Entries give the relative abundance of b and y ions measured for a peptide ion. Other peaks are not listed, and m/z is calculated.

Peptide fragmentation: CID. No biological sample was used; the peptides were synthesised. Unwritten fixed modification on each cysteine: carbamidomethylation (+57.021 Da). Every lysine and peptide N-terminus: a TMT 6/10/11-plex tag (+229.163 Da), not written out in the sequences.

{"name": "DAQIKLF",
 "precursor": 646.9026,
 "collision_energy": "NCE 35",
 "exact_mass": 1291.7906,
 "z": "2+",
 "mz": [507.821, 564.363, 544.293, 345.197, 948.608, 636.428, 749.512, 657.377, 416.234, 877.571],
 "rel_int": [100, 42, 23, 22, 21, 14, 11, 9, 8, 7],
 "ann": ["b5++", "b6++", "b3", "b1", "y6", "y3", "y4", "b4", "b2", "y5"]}

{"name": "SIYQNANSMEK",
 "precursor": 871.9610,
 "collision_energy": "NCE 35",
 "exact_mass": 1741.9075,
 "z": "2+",
 "mz": [1022.514, 1313.636, 721.408, 837.434, 430.286, 723.391, 376.276, 908.471, 835.451, 593.350, 1150.572, 1367.646, 317.202, 906.488, 1020.531, 505.318, 636.359, 1107.563, 1426.720, 1238.604, 575.790],
 "rel_int": [100, 88, 84, 81, 76, 70, 68, 65, 64, 62, 54, 51, 46, 40, 39, 38, 31, 26, 23, 18, 2],
 "ann": ["y7", "y9", "b4", "y5", "b2", "y4", "y1", "y6", "b5", "b3", "y8", "b10", "b1", "b6", "b7", "y2", "y3", "b8", "y10", "b9", "y8++"]}

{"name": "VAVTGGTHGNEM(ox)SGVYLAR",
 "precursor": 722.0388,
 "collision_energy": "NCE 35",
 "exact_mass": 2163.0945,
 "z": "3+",
 "mz": [626.828, 815.482, 562.307, 675.317, 505.285, 476.774, 678.393, 821.906, 1212.568, 522.303, 657.413, 912.461, 499.344, 714.435, 765.425, 903.438, 918.439, 959.980, 995.499, 329.239, 600.392, 772.372, 952.541, 1041.503, 1155.546],
 "rel_int": [100, 70, 60, 60, 50, 40, 40, 40, 40, 30, 30, 30, 20, 20, 20, 20, 20, 20, 20, 10, 10, 10, 10, 10, 10],
 "ann": ["b11++", "b7", "b10++", "y12++", "b9++", "b8++", "y6", "b15++", "y11", "y4", "b5", "y8", "b3", "b6", "y7", "b16++", "y18++", "b17++", "b18++", "b1", "b4", "b14++", "b8", "y9", "y10"]}

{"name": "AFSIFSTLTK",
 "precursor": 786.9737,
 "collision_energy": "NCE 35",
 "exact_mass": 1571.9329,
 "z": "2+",
 "mz": [925.556, 535.308, 648.392, 477.323, 1125.672, 795.460, 1272.740, 448.276, 691.455, 376.276, 590.407, 301.207, 882.492, 1038.640, 983.540, 1197.672, 1096.624],
 "rel_int": [100, 64, 55, 45, 38, 33, 33, 32, 31, 30, 29, 28, 25, 25, 15, 15, 14],
 "ann": ["y6", "b3", "b4", "y2", "y8", "b5", "y9", "b2", "y4", "y1", "y3", "b1", "b6", "y7", "b7", "b9", "b8"]}